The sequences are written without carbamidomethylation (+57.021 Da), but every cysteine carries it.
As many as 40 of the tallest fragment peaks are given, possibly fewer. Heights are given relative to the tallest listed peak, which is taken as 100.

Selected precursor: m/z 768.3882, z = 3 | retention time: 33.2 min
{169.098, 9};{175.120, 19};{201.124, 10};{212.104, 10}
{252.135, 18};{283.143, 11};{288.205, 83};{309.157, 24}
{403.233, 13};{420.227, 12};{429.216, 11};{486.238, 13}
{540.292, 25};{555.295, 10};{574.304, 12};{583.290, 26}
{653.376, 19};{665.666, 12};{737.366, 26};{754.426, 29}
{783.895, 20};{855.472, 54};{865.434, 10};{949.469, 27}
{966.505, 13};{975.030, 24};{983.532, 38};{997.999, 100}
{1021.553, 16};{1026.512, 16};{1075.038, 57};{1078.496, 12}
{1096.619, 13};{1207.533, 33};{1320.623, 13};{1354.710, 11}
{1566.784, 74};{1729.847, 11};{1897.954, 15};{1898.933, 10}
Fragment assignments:
  175.120 y1 +R
  288.205 y2 +I
  403.233 y3 +D
  540.292 y4 +H
  653.376 y5 +L
  754.426 y6 +T
  855.472 y7 +T
  983.532 y8 +Q
  1096.619 y9 +L
  1354.710 y11 +EE
  1566.784 y13 +PD
  783.895 y13^2
  1729.847 y14 +Y
  865.434 y14^2
  1897.954 y16 +PA
  949.469 y16^2
  997.999 y17^2 +P
  1026.512 y18^2 +G
  1075.038 y19^2 +P
  252.135 b3 +GPP
  309.157 b4 +G
  574.304 b7 +PPA
  737.366 b8 +Y
  1078.496 b11 +PDE
  1207.533 b12 +E
  1320.623 b13 +L
  966.505 y8-NH3
  169.098 int PA
  420.227 int PGPPA
  429.216 int PPAY
  583.290 int PGPPAY
Top candidate: GPPGPPAYPDEELQTTLHDIR (almost certain)
Modifications: none | Formula: C102H155N27O34 | Precursor mass error: +8.6 ppm | Bonds covered: 17 of 20 | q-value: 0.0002 | Protein: Pulmonary surfactant-associated protein A (SFTPA1, Q95L88) | Neutral mass: 2302.143 Da | Order taken from the database: G1-P2, P6-A7, P9-D10

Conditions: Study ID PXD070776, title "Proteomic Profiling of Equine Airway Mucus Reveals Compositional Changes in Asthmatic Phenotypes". Species sampled: Equus caballus. Peptides were generated by digestion with trypsin. Acquired on Q Exactive HF with HCD.